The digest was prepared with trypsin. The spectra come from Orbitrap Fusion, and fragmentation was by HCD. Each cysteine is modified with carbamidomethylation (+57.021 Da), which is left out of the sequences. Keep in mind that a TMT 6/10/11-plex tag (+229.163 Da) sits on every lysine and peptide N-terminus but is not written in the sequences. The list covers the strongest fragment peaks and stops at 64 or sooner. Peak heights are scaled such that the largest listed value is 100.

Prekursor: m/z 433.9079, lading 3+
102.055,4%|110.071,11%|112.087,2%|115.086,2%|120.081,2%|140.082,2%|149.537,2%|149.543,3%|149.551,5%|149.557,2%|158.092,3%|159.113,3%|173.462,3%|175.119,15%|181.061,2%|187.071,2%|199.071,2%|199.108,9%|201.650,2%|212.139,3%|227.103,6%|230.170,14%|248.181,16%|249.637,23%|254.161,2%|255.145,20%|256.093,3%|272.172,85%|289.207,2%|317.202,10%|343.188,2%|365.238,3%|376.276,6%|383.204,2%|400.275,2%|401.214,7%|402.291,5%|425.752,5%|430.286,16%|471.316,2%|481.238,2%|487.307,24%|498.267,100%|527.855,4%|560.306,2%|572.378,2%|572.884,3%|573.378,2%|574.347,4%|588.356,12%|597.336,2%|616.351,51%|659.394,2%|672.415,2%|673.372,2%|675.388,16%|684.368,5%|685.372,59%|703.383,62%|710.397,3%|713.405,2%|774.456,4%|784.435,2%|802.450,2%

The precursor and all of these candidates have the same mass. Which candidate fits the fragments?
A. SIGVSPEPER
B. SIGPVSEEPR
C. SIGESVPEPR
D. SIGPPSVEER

Answer: C, SIGESVPEPR.

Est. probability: 99%
What each peak is: y1 +R at 175.119, y2 +P at 272.172, y3 +E at 401.214, y4 +P at 498.267, y4^2 at 249.637, y5 +V at 597.336, y6 +S at 684.368, b1 +S at 317.202, b2 +I at 430.286, b3 +G at 487.307, b4 +E at 616.351, b5 +S at 703.383, b6 +V at 802.450, y1-NH3 at 158.092, y2-H2O at 254.161, y2-NH3 at 255.145, y3-H2O at 383.204, y4-NH3 at 481.238, b5-H2O at 685.372, b6-H2O at 784.435, a1 at 289.207, a2 at 402.291, a4 at 588.356, a5 at 675.388, a6 at 774.456, GE internal at 187.071, PE-CO internal at 199.108, PE internal at 227.103, imm E at 102.055, imm R-NH3 at 112.087, intact tag at 230.170